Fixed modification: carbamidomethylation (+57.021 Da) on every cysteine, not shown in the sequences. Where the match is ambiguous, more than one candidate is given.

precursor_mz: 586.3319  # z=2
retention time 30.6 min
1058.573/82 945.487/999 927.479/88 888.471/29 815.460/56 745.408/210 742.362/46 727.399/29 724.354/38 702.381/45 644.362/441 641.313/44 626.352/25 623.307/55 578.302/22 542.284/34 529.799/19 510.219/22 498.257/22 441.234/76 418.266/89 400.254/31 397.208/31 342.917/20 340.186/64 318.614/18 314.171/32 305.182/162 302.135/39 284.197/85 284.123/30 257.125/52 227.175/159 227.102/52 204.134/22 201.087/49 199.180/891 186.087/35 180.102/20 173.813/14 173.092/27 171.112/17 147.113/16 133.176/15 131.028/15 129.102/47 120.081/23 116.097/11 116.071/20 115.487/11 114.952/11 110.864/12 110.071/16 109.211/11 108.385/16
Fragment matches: 147.113 y1 +K, 204.134 y2 +G, 305.182 y3 +T, 418.266 y4 +I, 644.362 y6 +PE, 745.408 y7 +T, 888.471 y8 +E[+14.0157], 945.487 y9 +G, 1058.573 y10 +I, 227.175 b2 +LI, 284.197 b3 +G, 129.102 y1-H2O, 400.254 y4-H2O, 626.352 y6-H2O, 314.171 y6-NH3++, 727.399 y7-H2O, 927.479 y9-H2O, 199.180 a2, 171.112 internal IG, 173.092 internal GE[+14.0157]-CO, 201.087 internal GE[+14.0157], 227.102 internal PE, 284.123 internal GE[+14.0157]T-H2O, 302.135 internal GE[+14.0157]T, 340.186 internal PEI, 441.234 internal TPEI, 498.257 internal PEITG
Best match: LIGE[+14.0157]TPEITGK
Reliability: 90%
Mods: methylation on E4; Monoisotopic mass: 1170.6496 Da; Share of listed intensity explained: 84%; Species: Flavobacterium johnsoniae; Residues the ladder does not order: P6-E7

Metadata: The biological material was derived from Flavobacterium johnsoniae UW101. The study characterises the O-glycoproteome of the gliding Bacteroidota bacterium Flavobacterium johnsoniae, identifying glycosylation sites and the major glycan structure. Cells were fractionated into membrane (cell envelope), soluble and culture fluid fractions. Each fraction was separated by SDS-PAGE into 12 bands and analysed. Protease for the digest: trypsin. Spectra from Orbitrap Fusion Lumos.